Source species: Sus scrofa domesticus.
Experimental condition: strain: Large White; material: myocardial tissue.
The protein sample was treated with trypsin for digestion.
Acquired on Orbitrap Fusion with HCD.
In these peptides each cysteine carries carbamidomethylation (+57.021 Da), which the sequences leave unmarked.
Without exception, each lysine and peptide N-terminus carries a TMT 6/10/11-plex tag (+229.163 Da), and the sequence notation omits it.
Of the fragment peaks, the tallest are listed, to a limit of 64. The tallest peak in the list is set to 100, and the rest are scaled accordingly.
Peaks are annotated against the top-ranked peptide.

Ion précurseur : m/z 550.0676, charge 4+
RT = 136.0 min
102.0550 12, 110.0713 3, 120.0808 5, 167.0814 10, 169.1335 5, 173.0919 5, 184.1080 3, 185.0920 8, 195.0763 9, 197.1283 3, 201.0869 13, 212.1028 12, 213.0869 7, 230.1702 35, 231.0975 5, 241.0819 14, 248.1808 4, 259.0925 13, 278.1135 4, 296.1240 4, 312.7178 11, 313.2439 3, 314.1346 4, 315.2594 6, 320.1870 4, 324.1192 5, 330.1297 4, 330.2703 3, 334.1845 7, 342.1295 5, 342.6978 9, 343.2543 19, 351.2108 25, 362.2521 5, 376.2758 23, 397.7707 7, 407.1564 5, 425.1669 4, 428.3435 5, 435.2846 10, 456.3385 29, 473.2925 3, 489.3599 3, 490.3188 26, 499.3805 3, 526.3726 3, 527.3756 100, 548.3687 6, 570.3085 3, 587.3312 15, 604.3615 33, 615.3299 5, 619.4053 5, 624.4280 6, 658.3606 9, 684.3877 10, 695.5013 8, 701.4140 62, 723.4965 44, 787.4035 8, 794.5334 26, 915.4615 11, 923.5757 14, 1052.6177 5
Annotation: 102.0550 Imm-E | 169.1335 internal-PV-CO | 173.0919 internal-AE-CO | 184.1080 internal-PN-CO | 197.1283 internal-PV | 201.0869 internal-AE | 212.1028 internal-PN | 213.0869 internal-ET-H2O | 230.1702 whole tag | 231.0975 internal-ET | 241.0819 internal-EE-H2O | 259.0925 internal-EE | 315.2594 a1+ | 330.1297 internal-AEE | 342.6978 y4-NH3++ | 343.2543 b1+ | 351.2108 y4++ | 376.2758 y1+ | 428.3435 a2+ | 456.3385 b2+ | 473.2925 y2-NH3+ | 490.3188 y2+ | 499.3805 a3+ | 527.3756 b3+ | 587.3312 y3-NH3+ | 604.3615 y3+ | 624.4280 b4+ | 684.3877 y4-NH3+ | 695.5013 a5+ | 701.4140 y4+ | 723.4965 b5+ | 794.5334 b6+ | 923.5757 b7+ | 1052.6177 b8+
Ranking:
  LIAPVAEEETTIPNNK, probability 99%
Modified residues: only the fixed ones; Calculated mass: 2196.2407 Da; Share of listed intensity explained: 78%; Bond coverage: 12 of 15; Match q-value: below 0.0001; Order not shown by the fragments: E9-I12